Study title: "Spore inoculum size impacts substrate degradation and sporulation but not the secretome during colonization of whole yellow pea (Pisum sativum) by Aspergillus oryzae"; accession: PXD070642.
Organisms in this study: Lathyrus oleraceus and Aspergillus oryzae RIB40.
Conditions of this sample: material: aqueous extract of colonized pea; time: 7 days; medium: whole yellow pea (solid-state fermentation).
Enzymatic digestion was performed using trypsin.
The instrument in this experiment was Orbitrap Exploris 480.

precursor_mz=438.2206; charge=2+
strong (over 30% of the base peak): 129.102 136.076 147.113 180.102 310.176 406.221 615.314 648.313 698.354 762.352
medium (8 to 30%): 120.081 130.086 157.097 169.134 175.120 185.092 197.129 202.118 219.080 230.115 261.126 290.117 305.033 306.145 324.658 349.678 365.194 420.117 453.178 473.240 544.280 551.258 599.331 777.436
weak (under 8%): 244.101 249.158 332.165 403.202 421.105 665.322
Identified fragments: 147.113 y1, 310.176 y2, 473.240 y3, 544.280 y4, 615.314 y5, 762.352 y6, 261.126 b2, 332.165 b3, 403.202 b4, 129.102 y1-H2O, 130.086 y1-NH3, 698.354 y6-CH4SO, 197.129 b2-CH4SO, 406.221 precursor-CH4SO^2, 290.117 int M[+15.9949]AA, 306.145 int AAY, 453.178 int M[+15.9949]AAY, 136.076 Y immonium
Rank 1: IM[+15.9949]AAYYK
Match probability: 99%
Other contenders: none in contention
Mods: oxidation on M2
Molecular formula: C41H62N8O11S
Calculated monoisotopic mass: 874.4259 Da
Error: +0.9 ppm
Explained intensity: 57%
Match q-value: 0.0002
Order not fixed by the main ion series: none